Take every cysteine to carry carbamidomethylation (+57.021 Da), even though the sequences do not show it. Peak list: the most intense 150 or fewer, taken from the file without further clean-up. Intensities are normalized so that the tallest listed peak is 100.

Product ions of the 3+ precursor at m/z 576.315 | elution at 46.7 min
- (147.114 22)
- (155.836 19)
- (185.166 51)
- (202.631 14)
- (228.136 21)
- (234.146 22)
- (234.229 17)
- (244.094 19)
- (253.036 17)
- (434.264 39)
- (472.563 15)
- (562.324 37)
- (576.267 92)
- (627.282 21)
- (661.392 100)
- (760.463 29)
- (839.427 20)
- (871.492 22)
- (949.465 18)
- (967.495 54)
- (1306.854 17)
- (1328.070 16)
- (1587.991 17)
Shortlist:
1. VISHSSLDQVVQSLSK [highly likely]
Formula: C74H127N21O26; Explained intensity: 62%; Taxon: Trichoplusia ni; Neutral mass: 1725.923 Da
Identified fragments: y6 661.392; b9 967.495; a2 185.166; y4 434.264; y5 562.324; y7 760.463; y8-NH3 871.492; y2 234.146; y1 147.114; internal-QV 228.136; b8 839.427; internal-DQ 244.094

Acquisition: The sample was obtained from Trichoplusia ni. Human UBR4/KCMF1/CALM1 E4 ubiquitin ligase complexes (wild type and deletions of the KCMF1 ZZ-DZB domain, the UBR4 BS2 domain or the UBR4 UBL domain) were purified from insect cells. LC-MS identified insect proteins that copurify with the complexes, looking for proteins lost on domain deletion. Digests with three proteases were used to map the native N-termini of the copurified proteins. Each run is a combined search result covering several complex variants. The sample: strain: High Five cells; material: purified recombinant human UBR4/KCMF1/CALM1 complex with copurified insect proteins; extract: HisTrap affinity and size-exclusion purification. Peptides were produced with trypsin as the protease. The instrument in this experiment was Orbitrap Exploris 480; ions were fragmented by HCD.